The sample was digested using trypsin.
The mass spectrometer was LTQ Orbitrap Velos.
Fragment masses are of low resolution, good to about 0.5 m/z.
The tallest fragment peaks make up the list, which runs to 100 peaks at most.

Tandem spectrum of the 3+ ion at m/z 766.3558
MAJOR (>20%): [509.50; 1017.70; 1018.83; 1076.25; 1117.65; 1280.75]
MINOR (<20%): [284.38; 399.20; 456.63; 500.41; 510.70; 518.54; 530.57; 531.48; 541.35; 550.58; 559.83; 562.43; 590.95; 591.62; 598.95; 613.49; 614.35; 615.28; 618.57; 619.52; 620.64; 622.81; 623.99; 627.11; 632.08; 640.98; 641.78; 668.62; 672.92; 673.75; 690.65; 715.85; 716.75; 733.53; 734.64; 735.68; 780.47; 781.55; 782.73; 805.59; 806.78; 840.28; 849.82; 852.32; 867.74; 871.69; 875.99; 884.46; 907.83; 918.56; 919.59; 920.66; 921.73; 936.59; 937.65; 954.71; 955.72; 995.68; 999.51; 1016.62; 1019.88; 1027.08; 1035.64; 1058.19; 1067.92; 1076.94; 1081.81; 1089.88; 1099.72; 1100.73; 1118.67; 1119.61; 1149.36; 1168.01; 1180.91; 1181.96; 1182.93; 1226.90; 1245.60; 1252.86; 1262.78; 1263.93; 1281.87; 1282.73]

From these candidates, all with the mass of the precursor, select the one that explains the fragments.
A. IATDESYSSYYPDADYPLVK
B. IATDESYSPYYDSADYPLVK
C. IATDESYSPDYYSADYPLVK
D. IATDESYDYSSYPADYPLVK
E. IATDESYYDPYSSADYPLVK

Pick A, IATDESYSSYYPDADYPLVK. The counts of b and y ions that match are 17 for A, 9 for B, 9 for C, 9 for D and 9 for E.

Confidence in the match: 99%
Peak labels:
y4+	456.63
y5+	619.52
y6+	734.64
y7+	805.59
y8+	920.66
y9+	1017.70
y9++	509.50
y10++	590.95
b7+	780.47
b9+	954.71
b10+	1117.65
b11+	1280.75
b11++	640.98
b14++	782.73
b16++	921.73
b19++	1076.25
b9-H2O+	936.59
b10-H2O+	1099.72
b10-H2O++	550.58
b11-H2O+	1262.78
y5+ M+1	620.64
y6+ M+1	735.68
b7+ M+1	781.55
y7+ M+1	806.78
b9+ M+1	955.72
y9+ M+1	1018.83
b10-H2O+ M+1	1100.73
b10+ M+1	1118.67
b11-H2O+ M+1	1263.93
b11+ M+1	1281.87